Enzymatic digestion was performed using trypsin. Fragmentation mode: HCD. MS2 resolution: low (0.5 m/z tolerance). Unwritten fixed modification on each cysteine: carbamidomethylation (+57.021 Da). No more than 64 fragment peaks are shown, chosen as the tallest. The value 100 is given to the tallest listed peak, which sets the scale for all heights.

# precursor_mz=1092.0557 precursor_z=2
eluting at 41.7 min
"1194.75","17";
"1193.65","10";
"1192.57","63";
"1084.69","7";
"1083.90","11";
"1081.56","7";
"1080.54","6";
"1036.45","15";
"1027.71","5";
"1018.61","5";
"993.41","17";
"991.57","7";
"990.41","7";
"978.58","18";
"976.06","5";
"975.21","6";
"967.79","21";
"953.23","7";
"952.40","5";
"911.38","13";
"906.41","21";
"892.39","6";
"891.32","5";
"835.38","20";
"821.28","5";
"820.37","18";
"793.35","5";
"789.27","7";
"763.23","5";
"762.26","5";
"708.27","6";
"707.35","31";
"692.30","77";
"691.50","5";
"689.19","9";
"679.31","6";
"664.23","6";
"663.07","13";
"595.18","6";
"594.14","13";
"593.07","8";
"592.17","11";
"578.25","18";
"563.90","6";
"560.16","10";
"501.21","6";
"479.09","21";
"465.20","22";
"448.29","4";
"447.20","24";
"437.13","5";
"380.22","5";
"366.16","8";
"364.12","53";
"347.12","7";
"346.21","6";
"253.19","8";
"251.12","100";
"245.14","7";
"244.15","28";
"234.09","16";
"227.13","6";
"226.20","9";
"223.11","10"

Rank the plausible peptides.
IDPEHDIAVLQYTGGTTGAPK
Reliability: 0.99

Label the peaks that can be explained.
- 226.20: y2-H2O
- 244.15: y2
- 437.13: b4-H2O
- 592.17: b5
- 679.31: a6
- 689.19: b6-H2O
- 707.35: b6
- 708.27: b6 iso1
- 789.27: y9
- 820.37: b7
- 821.28: b7 iso1
- 891.32: b8
- 906.41: b17²⁺
- 952.40: y10
- 990.41: b9
- 1080.54: y11
- 1083.90: precursor-NH3²⁺

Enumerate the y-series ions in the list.
y2, y9, y10 and y11.

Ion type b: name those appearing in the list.
b5, b6, b7, b8, b9 and b17.

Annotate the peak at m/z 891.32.
That peak, m/z 891.32, is b8: the first 8 residues (IDPEHDIA), charge 1+.